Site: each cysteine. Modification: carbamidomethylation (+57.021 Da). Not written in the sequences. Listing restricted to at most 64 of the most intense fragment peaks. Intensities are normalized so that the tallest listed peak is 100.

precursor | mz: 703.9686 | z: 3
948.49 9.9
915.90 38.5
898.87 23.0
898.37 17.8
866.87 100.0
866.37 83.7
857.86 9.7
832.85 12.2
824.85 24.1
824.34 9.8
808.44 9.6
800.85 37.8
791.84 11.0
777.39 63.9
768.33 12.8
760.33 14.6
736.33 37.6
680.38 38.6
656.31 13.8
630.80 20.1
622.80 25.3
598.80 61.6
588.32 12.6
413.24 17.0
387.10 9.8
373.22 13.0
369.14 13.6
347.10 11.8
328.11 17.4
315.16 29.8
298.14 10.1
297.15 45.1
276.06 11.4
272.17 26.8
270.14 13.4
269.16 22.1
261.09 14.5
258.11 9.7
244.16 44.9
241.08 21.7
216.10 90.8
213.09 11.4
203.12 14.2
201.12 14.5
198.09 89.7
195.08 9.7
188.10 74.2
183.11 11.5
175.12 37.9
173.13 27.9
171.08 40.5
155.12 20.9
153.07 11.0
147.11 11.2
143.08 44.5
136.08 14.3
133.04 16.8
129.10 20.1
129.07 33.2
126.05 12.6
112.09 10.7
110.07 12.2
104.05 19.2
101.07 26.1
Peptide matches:
1. NTVMECDACGM(ox)QPARTPR | 0.65
2. NTVM(ox)ECDACGMQPARTPR | 0.35
Positional isomers that this scan does not fully resolve.
From protein: Cartilage oligomeric matrix protein (COMP, F6U3D3)
Protein positions: 69-86
Organism: Equus caballus
Interpreted peaks, taking the likeliest candidate: 175.12 = y1 | 272.17 = y2 | 373.22 = y3 | 413.24 = y7++ | 630.80 = y11++ | 768.33 = y13++ | 832.85 = y14++ | 898.37 = y15++ | 216.10 = b2 | 315.16 = b3 | 680.38 = y6-NH3 | 808.44 = y7-NH3 | 598.80 = y11-CH4SO++ | 736.33 = y13-CH4SO++ | 800.85 = y14-CH4SO++ | 824.34 = y14-NH3++ | 866.37 = y15-CH4SO++ | 198.09 = b2-H2O | 297.15 = b3-H2O | 298.14 = b3-NH3 | 188.10 = a2 | 347.10 = int(CDA) | 101.07 = immonium Q | 104.05 = immonium M | 112.09 = immonium R-NH3 | 133.04 = immonium C(cam) | 866.87 = y15-CH4SO++ M+1 | 898.87 = y15++ M+1

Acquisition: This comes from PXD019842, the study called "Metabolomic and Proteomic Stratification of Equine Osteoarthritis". Derived from Equus caballus. The sample: material: synovial fluid; extract: ProteoMiner depleted. Enzymatic digestion was performed using trypsin. Measurements were performed with Q Exactive as the instrument.